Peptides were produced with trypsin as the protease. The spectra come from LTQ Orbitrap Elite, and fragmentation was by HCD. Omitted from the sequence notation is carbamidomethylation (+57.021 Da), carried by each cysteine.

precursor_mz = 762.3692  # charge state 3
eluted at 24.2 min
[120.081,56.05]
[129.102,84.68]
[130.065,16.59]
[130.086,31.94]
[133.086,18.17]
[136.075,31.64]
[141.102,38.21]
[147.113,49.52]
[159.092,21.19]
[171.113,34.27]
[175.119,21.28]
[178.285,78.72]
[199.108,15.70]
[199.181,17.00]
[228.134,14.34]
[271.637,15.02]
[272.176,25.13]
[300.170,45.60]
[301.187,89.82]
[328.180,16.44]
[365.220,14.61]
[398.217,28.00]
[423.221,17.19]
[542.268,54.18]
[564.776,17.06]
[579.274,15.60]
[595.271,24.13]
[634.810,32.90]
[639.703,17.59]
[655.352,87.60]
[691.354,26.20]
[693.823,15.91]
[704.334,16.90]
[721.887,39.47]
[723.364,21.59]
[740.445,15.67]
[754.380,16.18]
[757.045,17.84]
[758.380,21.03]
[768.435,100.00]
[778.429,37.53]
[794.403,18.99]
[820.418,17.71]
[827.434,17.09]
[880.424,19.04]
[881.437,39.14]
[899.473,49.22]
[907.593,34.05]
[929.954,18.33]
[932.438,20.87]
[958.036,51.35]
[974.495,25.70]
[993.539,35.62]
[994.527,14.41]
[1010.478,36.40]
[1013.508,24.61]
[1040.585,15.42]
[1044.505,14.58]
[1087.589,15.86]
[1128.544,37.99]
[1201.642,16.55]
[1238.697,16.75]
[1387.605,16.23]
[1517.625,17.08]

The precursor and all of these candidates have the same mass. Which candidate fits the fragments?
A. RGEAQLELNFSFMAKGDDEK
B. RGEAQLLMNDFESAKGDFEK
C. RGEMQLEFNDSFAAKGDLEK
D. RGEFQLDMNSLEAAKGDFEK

Answer: B

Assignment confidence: 0.99
Peak assignments:
y(1) 147.11
y(3) 423.22
y(5) 595.27
y(6) 723.36
y(7) 794.40
y(8) 881.44
y(9) 1010.48
y(10)++ 579.27
b(5) 542.27
b(5)++ 271.64
b(6) 655.35
b(6)++ 328.18
b(7) 768.44
b(8) 899.47
b(9) 1013.51
b(10) 1128.54
b(10)++ 564.78
y(1)-H2O 129.10
y(1)-NH3 130.09
a(7) 740.45
imm(F) 120.08